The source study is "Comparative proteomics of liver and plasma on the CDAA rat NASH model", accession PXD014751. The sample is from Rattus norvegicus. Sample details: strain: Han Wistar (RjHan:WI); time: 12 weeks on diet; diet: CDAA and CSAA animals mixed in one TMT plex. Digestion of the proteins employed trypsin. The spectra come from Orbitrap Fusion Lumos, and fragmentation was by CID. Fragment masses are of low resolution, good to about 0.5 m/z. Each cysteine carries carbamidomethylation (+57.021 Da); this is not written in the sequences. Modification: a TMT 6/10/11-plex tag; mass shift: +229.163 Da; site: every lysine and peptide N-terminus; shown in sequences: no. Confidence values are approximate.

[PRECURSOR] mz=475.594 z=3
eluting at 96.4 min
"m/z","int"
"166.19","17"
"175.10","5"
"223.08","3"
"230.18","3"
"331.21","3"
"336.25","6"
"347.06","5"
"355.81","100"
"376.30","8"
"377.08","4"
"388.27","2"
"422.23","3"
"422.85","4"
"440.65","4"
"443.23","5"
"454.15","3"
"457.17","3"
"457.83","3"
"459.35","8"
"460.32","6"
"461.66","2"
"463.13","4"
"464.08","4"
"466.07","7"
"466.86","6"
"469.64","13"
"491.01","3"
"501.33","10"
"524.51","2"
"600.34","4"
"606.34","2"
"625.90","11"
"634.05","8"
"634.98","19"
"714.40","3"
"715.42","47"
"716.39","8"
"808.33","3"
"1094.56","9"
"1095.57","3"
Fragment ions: 175.10 (y1+ +R); 331.21 (y2+ +R); 166.19 (y2++); 355.81 (y5++ +SYE); 388.27 (b2+ +AS); 501.33 (b3+ +I); 600.34 (b4+ +V); 715.42 (b5+ +D); 1094.56 (b8+ +SYE); 625.90 (b9++ +R); 443.23 (y3-NH3+); 606.34 (y4-NH3+); 808.33 (y6-NH3+); 469.64 (precursor-H2O+++); 716.39 (b5+ isotope); 1095.57 (b8+ isotope)
Proposed peptide: ASIVDSYERR (very strong)
Mods: only the fixed ones
Calculated mass: 1423.7622 Da
Cleavage: one end was not made by the enzyme
Order not shown by the fragments: A1-S2, S6-E8